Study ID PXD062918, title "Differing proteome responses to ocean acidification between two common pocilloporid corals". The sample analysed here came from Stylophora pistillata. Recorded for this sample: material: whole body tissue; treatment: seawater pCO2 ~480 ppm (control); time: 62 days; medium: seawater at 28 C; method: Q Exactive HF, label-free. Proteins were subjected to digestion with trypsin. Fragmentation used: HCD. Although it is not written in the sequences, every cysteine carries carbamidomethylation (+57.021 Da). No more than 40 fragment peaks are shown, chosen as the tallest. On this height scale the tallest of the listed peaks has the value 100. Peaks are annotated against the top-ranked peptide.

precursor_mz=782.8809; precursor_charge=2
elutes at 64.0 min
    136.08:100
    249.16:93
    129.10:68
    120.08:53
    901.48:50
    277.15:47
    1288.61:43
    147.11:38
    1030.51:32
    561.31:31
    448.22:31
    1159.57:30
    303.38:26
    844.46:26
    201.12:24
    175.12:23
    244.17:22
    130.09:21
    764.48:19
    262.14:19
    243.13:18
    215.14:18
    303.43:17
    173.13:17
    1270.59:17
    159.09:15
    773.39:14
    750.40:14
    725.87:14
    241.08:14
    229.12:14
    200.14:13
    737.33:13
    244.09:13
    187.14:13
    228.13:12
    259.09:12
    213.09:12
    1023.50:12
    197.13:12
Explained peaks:
147.11 → y1 +K
262.14 → y2 +D
448.22 → y3 +W
561.31 → y4 +L
844.46 → y7 +PSV
901.48 → y8 +G
1030.51 → y9 +E
1159.57 → y10 +E
1288.61 → y11 +E
277.15 → b2 +YL
129.10 → y1-H2O
130.09 → y1-NH3
1270.59 → y11-H2O
249.16 → a2
215.14 → LE-CO internal
241.08 → EE-H2O internal
243.13 → LE internal
259.09 → EE internal
136.08 → immonium Y
159.09 → immonium W
Suggested sequence: YLEEEGPSVLWDK
Confidence: secure, 99%
PTMs: none
Elemental formula: C72H105N15O24
Error: +1.0 ppm
From protein: UTP--glucose-1-phosphate uridylyltransferase (UGP2, A0A2B4SV50)
Residues: 79-91
Species: Stylophora pistillata
Neutral mass: 1563.747 Da
Order not shown by the fragments: Y1-L2, P7-V9